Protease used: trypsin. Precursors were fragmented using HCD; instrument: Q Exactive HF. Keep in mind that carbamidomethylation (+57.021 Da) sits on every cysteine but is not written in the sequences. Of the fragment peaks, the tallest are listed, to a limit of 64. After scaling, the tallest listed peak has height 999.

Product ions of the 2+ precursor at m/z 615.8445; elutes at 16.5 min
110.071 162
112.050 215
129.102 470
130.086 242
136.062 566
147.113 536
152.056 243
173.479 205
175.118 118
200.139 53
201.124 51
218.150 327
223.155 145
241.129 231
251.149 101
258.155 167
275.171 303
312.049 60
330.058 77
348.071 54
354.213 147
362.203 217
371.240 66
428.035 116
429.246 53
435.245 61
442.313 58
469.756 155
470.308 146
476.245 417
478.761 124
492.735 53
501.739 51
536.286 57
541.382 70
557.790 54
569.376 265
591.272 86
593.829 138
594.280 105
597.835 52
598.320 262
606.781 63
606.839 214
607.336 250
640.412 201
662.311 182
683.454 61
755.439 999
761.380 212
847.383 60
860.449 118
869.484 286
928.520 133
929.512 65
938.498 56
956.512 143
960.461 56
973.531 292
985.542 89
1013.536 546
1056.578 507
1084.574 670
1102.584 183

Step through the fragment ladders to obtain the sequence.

The neutral mass is 1229.674 Da for the 2+ precursor at m/z 615.8445.

Here is the y series, read from the C-terminus and starting from water plus a proton (19.018):
y1 147.113: +128.095 = K
y2 218.150: +71.037 = A
y3 275.171: +57.021 = G
y4 362.203: +87.032 = S
y5 476.245: +114.042 = N
y6 591.272: +115.027 = D
y7 662.311: +71.039 = A
y8 761.380: +99.069 = V
y9 860.449: +99.069 = V
y10 973.531: +113.082 = L/I
Gap from the last y ion to MH+: 257.15 = perhaps E + K, or R + T (order unknown)

Stepping through the b ions from the N-terminus, beginning from a proton (1.007):
b2 258.155: +257.148 = perhaps E + K, or R + T (order unknown)
b3 371.240: +113.085 = L/I
b4 470.308: +99.068 = V
b5 569.376: +99.068 = V
b6 640.412: +71.036 = A
b7 755.439: +115.027 = D
b8 869.484: +114.045 = N
b9 956.512: +87.028 = S
b10 1013.536: +57.024 = G
b11 1084.574: +71.038 = A
Last b ion to whole peptide (MH+, less water): 128.10 = K

That gives {257.148}LVVADNSGAK; these steps do not settle the rest. Any L could be I.

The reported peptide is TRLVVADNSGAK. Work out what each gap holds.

257.148 = TR (calculated 257.149)
Whole peptide: calculated 1229.673 Da, measured 1229.674.

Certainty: 0.99
Annotated peaks: 147.113 is y1+, 218.150 is y2+, 275.171 is y3+, 362.203 is y4+, 476.245 is y5+, 591.272 is y6+, 662.311 is y7+, 761.380 is y8+, 860.449 is y9+, 973.531 is y10+, 258.155 is b2+, 371.240 is b3+, 470.308 is b4+, 569.376 is b5+, 640.412 is b6+, 755.439 is b7+, 869.484 is b8+, 435.245 is b8++, 956.512 is b9+, 478.761 is b9++, 1013.536 is b10+, 1084.574 is b11+, 129.102 is y1-H2O+, 130.086 is y1-NH3+, 200.139 is y2-H2O+, 201.124 is y2-NH3+, 241.129 is b2-NH3+, 354.213 is b3-NH3+, 938.498 is b9-H2O+, 469.756 is b9-H2O++, 442.313 is a4+, 541.382 is a5+, 928.520 is a9+, 985.542 is a10+, 1056.578 is a11+, 606.839 is p-H2O++, 607.336 is p-H2O++ iso1